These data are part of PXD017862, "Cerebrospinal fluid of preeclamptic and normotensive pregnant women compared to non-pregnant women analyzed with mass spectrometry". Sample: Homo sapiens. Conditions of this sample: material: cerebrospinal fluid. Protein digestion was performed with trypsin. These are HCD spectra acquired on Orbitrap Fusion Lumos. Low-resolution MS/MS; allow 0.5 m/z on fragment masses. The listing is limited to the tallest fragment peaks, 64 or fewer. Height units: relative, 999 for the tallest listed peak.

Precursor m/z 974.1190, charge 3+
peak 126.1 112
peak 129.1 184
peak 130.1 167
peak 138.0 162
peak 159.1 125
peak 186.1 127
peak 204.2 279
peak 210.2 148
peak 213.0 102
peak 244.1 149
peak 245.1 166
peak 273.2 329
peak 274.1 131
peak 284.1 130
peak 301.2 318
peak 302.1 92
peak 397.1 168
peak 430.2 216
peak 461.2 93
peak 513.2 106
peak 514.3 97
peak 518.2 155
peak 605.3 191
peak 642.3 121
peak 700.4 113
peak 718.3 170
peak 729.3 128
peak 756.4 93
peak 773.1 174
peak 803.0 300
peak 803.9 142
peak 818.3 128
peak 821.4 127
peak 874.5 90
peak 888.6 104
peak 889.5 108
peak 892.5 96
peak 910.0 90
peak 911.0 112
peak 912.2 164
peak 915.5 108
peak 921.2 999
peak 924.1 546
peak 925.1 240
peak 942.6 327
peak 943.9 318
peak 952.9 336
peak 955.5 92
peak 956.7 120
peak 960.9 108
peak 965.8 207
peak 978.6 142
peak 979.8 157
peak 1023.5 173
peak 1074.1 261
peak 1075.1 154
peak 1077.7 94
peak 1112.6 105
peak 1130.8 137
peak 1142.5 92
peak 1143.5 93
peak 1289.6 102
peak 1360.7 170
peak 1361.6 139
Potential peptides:
1. NWETEITAQPDGGKTENC[Carbamidomethyl]AVLSGAAN[Deamidated]GK as its M+1 isotope | 90%
Modifications: carbamidomethylation on C18 and deamidation on N26
Chemical formula: C121H191N35O47S
Explained intensity: 36%
Bonds covered: 12 of 27
Protein: Tetranectin (CLEC3B, P05452)
Residues: 156-183
Neutral mass: 2919.335 Da (M+1 peak)
Annotation:
ion	m/z
y1-H2O	129.1
imm. W	159.1
y2-H2O	186.1
y2	204.2
a2	273.2
b2-NH3	284.1
b2	301.2
b3	430.2
y5	461.2
b4-H2O	513.2
y6	518.2
y7	605.3
b5-H2O	642.3
y8-H2O or b13^2	700.4
y8	718.3
b6-NH3	756.4
b7	874.5
y10	888.6
y19^2	924.1
y21^2	1023.5
y22^2	1074.1
y23^2	1130.8